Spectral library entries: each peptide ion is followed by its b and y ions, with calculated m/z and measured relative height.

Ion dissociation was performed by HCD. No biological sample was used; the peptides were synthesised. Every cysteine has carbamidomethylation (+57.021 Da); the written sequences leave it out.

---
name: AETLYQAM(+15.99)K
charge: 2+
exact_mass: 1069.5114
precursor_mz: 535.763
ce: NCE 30
Mz: [147.113,201.087,294.148,302.135,328.657,365.185,385.199,415.219,435.723,493.244,500.244,656.307,769.391,870.439]
abundance: [0.245,0.784,0.153,0.340,0.048,0.213,0.033,0.060,0.167,0.290,0.045,1.000,0.373,0.759]
ann: ["y1","b2","y2","b3","y5++","y3","y6++","b4","y7++","y4","y8++","y5","y6","y7"]

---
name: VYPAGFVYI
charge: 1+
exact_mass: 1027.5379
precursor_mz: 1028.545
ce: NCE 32
Mz: [263.139,295.165,360.192,394.234,488.250,635.319,734.387,766.413,929.477]
abundance: [0.516,0.330,0.127,0.032,0.157,1.000,0.203,0.271,0.048]
ann: ["b2","y2","b3","y3","b5","b6","b7","y7","y8"]

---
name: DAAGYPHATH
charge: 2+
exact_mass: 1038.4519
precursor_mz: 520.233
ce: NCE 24
Mz: [156.077,187.071,257.124,258.108,281.640,315.130,328.162,363.172,391.683,427.201,462.720,465.220,478.193,562.273,575.246,725.337,782.358,853.395,884.390]
abundance: [0.383,0.296,0.033,0.123,0.104,0.196,0.087,0.039,0.085,0.653,0.124,0.058,0.178,1.000,0.038,0.110,0.362,0.217,0.072]
ann: ["y1","b2","y2","b3","y5++","b4","y3","y6++","y7++","y8++","y9++","y4","b5","y5","b6","y6","y7","y8","b9"]

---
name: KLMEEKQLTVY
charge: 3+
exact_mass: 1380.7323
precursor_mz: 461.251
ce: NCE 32
Mz: [182.081,242.186,281.150,373.227,444.236,500.778,502.269,551.302,631.312,759.407,887.466,1000.550]
abundance: [1.000,0.048,0.055,0.078,0.052,0.048,0.053,0.022,0.086,0.127,0.094,0.017]
ann: ["y1","b2","y2","b3","b7++","b8++","b4","b9++","b5","b6","b7","b8"]

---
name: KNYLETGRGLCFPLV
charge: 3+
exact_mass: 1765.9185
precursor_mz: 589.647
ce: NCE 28
Mz: [118.086,136.074,231.170,243.145,324.671,328.223,406.208,475.292,481.756,519.293,566.809,646.824,648.335,720.359,768.885,825.427,1132.611]
abundance: [0.115,0.007,0.026,0.004,0.002,0.094,0.004,0.010,0.002,0.006,0.027,0.358,0.005,1.000,0.072,0.253,0.002]
ann: ["y1","Imm-Y","y2","b2","b5++","y3","b3","y4","b8++","b4","b10++","b11++","b5","b12++","b13++","b14++","b10"]

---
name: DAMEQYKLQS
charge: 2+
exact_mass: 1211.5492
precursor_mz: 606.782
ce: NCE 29
Mz: [106.050,187.071,234.108,318.112,347.193,447.154,475.287,513.750,575.213,638.351,738.276,766.409,866.371,895.452,979.455,1026.492]
abundance: [0.865,0.989,0.525,0.777,0.224,0.422,0.790,0.160,0.176,1.000,0.292,0.716,0.171,0.589,0.495,0.174]
ann: ["y1","b2","y2","b3","y3","b4","y4","y8++","b5","y5","b6","y6","b7","y7","b8","y8"]

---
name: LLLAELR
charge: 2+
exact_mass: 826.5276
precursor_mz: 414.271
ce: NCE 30
Mz: [175.119,227.175,288.203,417.246,488.283,601.367,714.451]
abundance: [0.121,0.300,0.165,0.055,0.336,1.000,0.184]
ann: ["y1","b2","y2","y3","y4","y5","y6"]

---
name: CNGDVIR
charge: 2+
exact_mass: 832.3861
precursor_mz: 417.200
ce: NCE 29
Mz: [175.119,275.081,288.203,387.271,502.298,559.320,673.363]
abundance: [1.000,0.067,0.320,0.480,0.060,0.782,0.358]
ann: ["y1","b2","y2","y3","y4","y5","y6"]

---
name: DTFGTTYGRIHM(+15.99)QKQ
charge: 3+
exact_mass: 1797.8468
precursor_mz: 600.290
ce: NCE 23
Mz: [147.076,217.082,275.171,344.166,364.150,421.172,478.758,500.230,507.269,550.265,588.801,625.302,639.325,687.324,689.848,718.359,762.849,791.893,826.896,842.417]
abundance: [0.067,0.292,0.012,0.008,0.019,0.045,0.005,0.004,0.080,0.020,0.105,0.011,0.247,0.018,0.218,1.000,0.006,0.878,0.062,0.007]
ann: ["y1","b2","y2","y5++","b3","b4","y7++","b9++","y8++","y4","y9++","b11++","y10++","y5","y11++","y12++","b13++","y13++","b14++","y14++"]

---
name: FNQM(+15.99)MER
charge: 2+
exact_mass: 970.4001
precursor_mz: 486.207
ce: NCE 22
Mz: [175.119,262.119,304.162,355.652,390.177,412.673,435.202,537.213,582.237,668.253,710.296,797.296,824.339]
abundance: [0.170,0.517,0.142,0.270,0.109,0.457,0.218,0.056,0.383,0.023,1.000,0.037,0.323]
ann: ["y1","b2","y2","y5++","b3","y6++","y3","b4","y4","b5","y5","b6","y6"]